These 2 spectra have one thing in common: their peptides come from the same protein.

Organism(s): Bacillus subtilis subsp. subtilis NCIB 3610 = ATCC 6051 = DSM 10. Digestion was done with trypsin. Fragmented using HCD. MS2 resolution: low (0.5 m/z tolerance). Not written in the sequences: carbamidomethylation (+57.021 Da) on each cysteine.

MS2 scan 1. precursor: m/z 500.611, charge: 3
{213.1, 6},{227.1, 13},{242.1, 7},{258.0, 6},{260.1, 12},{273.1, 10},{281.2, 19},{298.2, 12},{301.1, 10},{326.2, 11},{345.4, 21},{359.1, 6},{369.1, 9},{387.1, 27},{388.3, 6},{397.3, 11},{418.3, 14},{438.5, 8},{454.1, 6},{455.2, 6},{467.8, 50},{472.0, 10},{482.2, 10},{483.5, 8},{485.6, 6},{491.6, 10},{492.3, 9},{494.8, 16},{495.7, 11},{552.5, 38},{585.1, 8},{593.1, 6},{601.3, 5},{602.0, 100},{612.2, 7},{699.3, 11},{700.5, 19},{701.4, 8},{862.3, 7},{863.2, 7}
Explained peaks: 418.3 -> y3, 345.4 -> y5++, 552.5 -> y9++, 602.0 -> y10++, 467.8 -> y11+++, 298.2 -> b2, 397.3 -> b3, 281.2 -> b2-NH3, 492.3 -> b4-H2O, 494.8 -> prec-H2O+++
Matches:
  VK(but)VLSVDRDNER - probable, 90%

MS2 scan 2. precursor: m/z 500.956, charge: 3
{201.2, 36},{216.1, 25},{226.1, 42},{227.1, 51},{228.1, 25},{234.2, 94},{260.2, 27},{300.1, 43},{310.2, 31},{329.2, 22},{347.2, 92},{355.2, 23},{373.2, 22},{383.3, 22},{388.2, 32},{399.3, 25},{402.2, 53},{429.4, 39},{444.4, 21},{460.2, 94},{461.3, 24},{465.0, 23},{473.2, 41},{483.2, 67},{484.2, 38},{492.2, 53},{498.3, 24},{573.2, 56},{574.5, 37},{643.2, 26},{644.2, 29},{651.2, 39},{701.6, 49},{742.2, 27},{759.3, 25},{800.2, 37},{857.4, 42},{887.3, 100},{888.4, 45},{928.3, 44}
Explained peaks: 234.2 -> y2, 347.2 -> y3, 460.2 -> y4, 573.2 -> y5, 644.2 -> y6, 759.3 -> y7, 651.2 -> y11++, 701.6 -> y12++, 201.2 -> b2, 399.3 -> b3, 498.3 -> b4, 742.2 -> b6, 857.4 -> b7, 429.4 -> b7++, 928.3 -> b8, 465.0 -> b8++, 216.1 -> y2-H2O, 329.2 -> y3-H2O, 461.3 -> y4 isotope
Matches:
  VTK(but)VEDDALILSK - probable, 85%

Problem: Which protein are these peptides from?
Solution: Small ribosomal subunit protein bS1 homolog (ypfD, P38494).

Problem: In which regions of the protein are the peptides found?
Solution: VTKVEDDALILSK (71-83), VKVLSVDRDNER (239-250).

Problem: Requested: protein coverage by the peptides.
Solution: 25 of 382 amino acid residues (7%).